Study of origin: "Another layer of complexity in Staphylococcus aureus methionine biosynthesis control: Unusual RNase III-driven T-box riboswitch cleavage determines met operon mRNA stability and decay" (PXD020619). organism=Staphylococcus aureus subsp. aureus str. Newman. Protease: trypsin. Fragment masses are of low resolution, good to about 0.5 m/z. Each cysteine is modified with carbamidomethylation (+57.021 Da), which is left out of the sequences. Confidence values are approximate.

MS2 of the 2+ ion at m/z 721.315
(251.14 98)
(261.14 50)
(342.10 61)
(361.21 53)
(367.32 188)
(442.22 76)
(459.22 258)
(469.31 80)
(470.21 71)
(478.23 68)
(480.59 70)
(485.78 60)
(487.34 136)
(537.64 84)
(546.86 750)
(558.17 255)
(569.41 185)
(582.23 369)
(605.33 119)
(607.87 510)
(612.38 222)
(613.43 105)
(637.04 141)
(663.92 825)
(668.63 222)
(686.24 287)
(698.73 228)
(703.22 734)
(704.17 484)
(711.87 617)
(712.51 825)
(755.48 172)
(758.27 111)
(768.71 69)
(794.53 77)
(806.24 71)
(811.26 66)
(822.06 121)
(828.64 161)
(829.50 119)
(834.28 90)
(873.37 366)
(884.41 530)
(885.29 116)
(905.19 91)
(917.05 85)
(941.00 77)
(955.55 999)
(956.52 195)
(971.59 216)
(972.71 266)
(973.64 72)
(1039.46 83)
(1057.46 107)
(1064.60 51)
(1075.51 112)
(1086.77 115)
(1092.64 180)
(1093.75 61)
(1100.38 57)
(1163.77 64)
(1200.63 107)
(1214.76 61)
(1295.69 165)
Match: DYAHAEADTTYGK
Certainty: 0.99
Mods: none; Elemental formula: C62H88N16O24; Monoisotopic mass: 1440.6157 Da; Matched intensity: 49%; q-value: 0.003; Protein match: Small ribosomal subunit protein uS3 (rpsC, A6QJ86); Position in protein: 182-194; Organism: Staphylococcus aureus; Neutral mass: 1440.615 Da; Specificity: one end was not made by the enzyme; Order not fixed by the main ion series: A7-D8, Y11-G12
Peak labels:
a2 251.14
b2-H2O 261.14
y3 367.32
a4 459.22
b4-H2O 469.31
b4 487.34
y10++ 546.86
y5 569.41
y11++ 582.23
y12++ 663.92
p-H2O++ 712.51
y7 755.48
b8 873.37
y8 884.41
y8 isotope 885.29
y9 955.55
b10-H2O 1057.46
b10 1075.51
y10 1092.64
y10 isotope 1093.75
y11 1163.77
b12 1295.69